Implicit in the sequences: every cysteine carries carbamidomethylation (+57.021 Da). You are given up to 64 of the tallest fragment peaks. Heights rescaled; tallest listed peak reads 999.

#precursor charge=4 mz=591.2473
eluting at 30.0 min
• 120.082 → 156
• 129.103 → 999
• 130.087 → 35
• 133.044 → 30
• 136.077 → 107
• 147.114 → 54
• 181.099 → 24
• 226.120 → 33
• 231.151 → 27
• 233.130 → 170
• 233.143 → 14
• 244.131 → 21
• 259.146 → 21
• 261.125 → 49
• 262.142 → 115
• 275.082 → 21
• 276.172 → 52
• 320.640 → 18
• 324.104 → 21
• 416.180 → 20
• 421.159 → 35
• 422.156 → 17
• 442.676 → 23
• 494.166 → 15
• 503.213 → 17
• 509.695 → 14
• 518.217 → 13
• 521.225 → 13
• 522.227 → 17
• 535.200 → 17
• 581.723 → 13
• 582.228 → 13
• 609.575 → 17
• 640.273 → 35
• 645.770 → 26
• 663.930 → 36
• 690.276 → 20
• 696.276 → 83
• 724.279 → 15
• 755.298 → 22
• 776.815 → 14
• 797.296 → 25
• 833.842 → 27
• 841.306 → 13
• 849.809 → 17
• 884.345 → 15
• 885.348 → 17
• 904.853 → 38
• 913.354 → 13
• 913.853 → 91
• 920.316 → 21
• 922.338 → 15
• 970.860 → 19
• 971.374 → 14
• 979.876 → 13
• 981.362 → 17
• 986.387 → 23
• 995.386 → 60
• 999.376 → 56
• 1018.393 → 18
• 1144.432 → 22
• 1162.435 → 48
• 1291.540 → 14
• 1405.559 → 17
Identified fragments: imm. F at 120.082; y1-H2O at 129.103; y1-NH3 at 130.087; imm. C(cam) at 133.044; imm. Y at 136.077; y1 at 147.114; int. PY-CO at 233.130; y2-H2O at 244.131; b2-NH3 at 259.146; int. PY at 261.125; y2 at 262.142; int. CN at 275.082; b2 at 276.172; y6^2+ at 320.640; int. YC at 324.104; y4 at 416.180; int. PYC at 421.159; y8^2+ at 442.676; y5 at 503.213; y13^3+ at 518.217; int. DKYD at 522.227; int. PYCN at 535.200; y10^2+ at 581.723; y10^2+ M+1 at 582.228; y15^3+ at 609.575; y6 at 640.273; y11^2+ at 645.770; y16^3+ at 663.930; y17^3+ at 696.276; y7 at 755.298; y13^2+ at 776.815; int. PYCNFD at 797.296; y14^2+ at 833.842; y8 at 884.345; y8 M+1 at 885.348; y15-H2O^2+ at 904.853; y15^2+ at 913.853; y9-H2O at 981.362; y16-H2O^2+ at 986.387; y16^2+ at 995.386; y9 at 999.376; y10-H2O at 1144.432; y10 at 1162.435; y12 at 1405.559
Top hit: FKPYCNFDKYDEDHSGD[Dehydrated]DK
Confidence in the match: low
Lower-ranked matches: FKPYCNFDKYDEDHSGDD[Dehydrated]K, very low; FKPYCNFDKYDEDHS[Dehydrated]GDDK, very low

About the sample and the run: Cleavage enzyme: trypsin. Tandem mass spectra were obtained on Orbitrap Exploris 480 by means of HCD fragmentation.